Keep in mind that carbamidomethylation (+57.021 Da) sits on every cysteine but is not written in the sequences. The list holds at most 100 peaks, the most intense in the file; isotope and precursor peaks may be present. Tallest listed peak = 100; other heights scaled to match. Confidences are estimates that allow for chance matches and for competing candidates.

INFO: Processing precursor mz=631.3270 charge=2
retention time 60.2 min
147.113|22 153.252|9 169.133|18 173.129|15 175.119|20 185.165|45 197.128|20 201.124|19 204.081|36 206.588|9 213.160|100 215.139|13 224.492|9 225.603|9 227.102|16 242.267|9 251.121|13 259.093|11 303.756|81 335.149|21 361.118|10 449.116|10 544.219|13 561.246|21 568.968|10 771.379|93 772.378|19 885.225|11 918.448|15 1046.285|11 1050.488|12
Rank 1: VLMFPLPECR - almost certain, 99%
Chemical formula: C57H92N14O14S2
Calculated monoisotopic mass: 1260.6359 Da
Precursor mass error: +2.8 ppm
Matched intensity: 50%
Cleavages seen: 6 of 9
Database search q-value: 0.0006
Measured neutral mass: 1260.639 Da
Fragment annotation: b2 at 213.16, y6 at 771.38, a2 at 185.17, y4 at 561.25, y2 at 335.15, y1 at 175.12, y6 iso1 at 772.38, internal PE at 227.10, y7 at 918.45, y4-NH3 at 544.22

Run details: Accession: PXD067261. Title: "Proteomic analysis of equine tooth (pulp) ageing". The sample under study is from Equus caballus. Sample details: material: dental pulp of cheek tooth; extract: guanidine hydrochloride extract. Proteins were digested with trypsin. Spectra from Q Exactive HF.